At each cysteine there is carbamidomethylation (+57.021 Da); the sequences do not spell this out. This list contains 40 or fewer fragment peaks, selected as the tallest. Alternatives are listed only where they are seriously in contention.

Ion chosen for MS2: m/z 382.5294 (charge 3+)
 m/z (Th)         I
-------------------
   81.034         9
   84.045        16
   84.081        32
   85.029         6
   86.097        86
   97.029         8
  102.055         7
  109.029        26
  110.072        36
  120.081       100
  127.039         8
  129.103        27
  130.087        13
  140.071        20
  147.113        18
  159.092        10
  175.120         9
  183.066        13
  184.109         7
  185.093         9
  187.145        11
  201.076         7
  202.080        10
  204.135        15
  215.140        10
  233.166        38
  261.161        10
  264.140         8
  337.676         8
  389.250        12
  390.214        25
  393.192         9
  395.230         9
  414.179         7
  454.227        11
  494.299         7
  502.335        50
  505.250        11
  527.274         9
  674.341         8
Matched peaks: 147.113: y1, 204.135: y2, 390.214: y3, 527.274: y4, 264.140: y4^2+, 674.341: y5, 337.676: y5^2+, 129.103: y1-H2O, 130.087: y1-NH3, 393.192: y6-H2O^2+, 454.227: b4-H2O, 187.145: TL-CO internal, 215.140: TL internal, 414.179: EFH internal, 84.045: Imm-E-H2O, 84.081: Imm-K-NH3, 86.097: Imm-L/I, 102.055: Imm-E, 110.072: Imm-H, 120.081: Imm-F, 159.092: Imm-W
Ranking:
* QTLEFHWGK	0.99
PTMs: none
Formula: C54H76N14O14
Calculated mass: 1144.5665 Da
Matched intensity: 63%
Observed mass: 1144.566 Da
Stretches of unproven order: Q1-E4

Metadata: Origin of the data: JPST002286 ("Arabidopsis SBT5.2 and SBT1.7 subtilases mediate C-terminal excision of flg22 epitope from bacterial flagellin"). Experimental condition: organism: Arabidopsis thaliana; strain: Columbia; material: submerged culture medium; genotype: wild type; medium: B5 liquid medium with 1% sucrose; extract: Lys-C/trypsin digest. The proteins were cleaved with trypsin. Instrument and fragmentation method: Q Exactive, HCD.